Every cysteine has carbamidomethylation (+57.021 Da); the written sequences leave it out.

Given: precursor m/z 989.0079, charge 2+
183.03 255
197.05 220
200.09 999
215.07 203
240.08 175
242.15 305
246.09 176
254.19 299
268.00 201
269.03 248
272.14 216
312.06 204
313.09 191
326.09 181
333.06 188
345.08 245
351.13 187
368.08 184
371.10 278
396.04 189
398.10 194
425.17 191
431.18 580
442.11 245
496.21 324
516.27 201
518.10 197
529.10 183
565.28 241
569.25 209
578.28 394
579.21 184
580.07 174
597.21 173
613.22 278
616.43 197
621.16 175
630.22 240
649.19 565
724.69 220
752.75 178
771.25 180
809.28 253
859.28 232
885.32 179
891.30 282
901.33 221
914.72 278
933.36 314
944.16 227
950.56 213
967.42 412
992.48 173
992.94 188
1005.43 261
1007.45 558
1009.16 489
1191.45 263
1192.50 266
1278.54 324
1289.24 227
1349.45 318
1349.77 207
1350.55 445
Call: AQIESVASWNLEAFNAVK (confidence 99%)
PTMs: none; Bond coverage: 12 of 17; Source protein: DUF3768 domain-containing protein (Tery_2755, Q110Y6); Residues: 171-188; Measured neutral mass: 1976.001 Da; Residues whose order the peaks leave open: A1-Q2, I3-E4, L11-E12, N15-A16, V17-K18
Interpreted peaks:
  200.09 b2
  431.18 y4
  649.19 y6
  578.28 y5
  1278.54 y11
  1349.45 y12
  891.30 y8
  1191.45 y10
  1005.43 y9
  183.03 b2-NH3
  442.11 b4
  724.69 y13²⁺
  425.17 b4-NH3
  579.21 y5 13C
  529.10 b5
  246.09 y2

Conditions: Sample origin: Trichodesmium erythraeum IMS101. Sample details: strain: IMS101. Protein cleavage by trypsin. Source instrument: Orbitrap Fusion. The fragment scans are low resolution (about ±0.5 m/z).